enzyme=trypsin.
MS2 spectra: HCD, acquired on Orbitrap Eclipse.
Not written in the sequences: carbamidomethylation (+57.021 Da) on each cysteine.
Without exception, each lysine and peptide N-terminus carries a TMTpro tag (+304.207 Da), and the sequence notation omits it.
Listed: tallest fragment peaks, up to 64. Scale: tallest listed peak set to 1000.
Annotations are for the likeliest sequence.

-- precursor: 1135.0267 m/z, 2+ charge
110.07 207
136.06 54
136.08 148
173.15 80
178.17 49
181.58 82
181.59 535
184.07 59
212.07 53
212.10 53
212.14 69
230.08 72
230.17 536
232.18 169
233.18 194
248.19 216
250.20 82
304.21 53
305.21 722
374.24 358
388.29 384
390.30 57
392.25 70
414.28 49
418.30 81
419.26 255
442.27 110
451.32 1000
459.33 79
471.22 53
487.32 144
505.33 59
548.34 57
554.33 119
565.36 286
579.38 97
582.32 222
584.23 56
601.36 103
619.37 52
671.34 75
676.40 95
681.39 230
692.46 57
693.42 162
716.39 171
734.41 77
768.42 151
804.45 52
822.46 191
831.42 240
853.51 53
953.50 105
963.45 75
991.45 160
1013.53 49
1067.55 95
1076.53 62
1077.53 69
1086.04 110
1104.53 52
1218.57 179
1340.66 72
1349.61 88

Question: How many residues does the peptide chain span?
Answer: 13 residues long.

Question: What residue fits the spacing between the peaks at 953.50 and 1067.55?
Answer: The gap is 114.05, which matches asparagine (N), residue mass 114.04.

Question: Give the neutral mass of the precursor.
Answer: Subtract 1.00728 from the m/z and multiply the result by 2: 2268.039 Da.

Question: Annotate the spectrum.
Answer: 451.32 = y1, 565.36 = y2, 693.42 = y3, 822.46 = y4, 953.50 = y5, 1067.55 = y6, 1340.66 = y8, 548.34 = y2-NH3, 676.40 = y3-NH3, 804.45 = y4-H2O, 487.32 = b2-H3PO4, 601.36 = b3-H3PO4, 716.39 = b4-H3PO4, 831.42 = b5-H3PO4, 991.45 = b6-H3PO4, 1104.53 = b7-H3PO4, 1218.57 = b8-H3PO4, 1349.61 = b9-H3PO4, 671.34 = a3, 1086.04 = p-H3PO4^2, 305.21 = tag ion

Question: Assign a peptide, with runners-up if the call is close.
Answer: S(ph)LNDDCLNMEQNK
Estimated probability: 0.99

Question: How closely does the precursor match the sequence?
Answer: -1.1 ppm, based on a calculated m/z of 1135.0279.

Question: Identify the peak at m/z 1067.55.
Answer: At m/z 1067.55 the ion is y6, which denotes the last 6 residues (NMEQNK), charge 1+.

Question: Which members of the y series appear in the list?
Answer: y1, y2, y3, y4, y5, y6 and y8.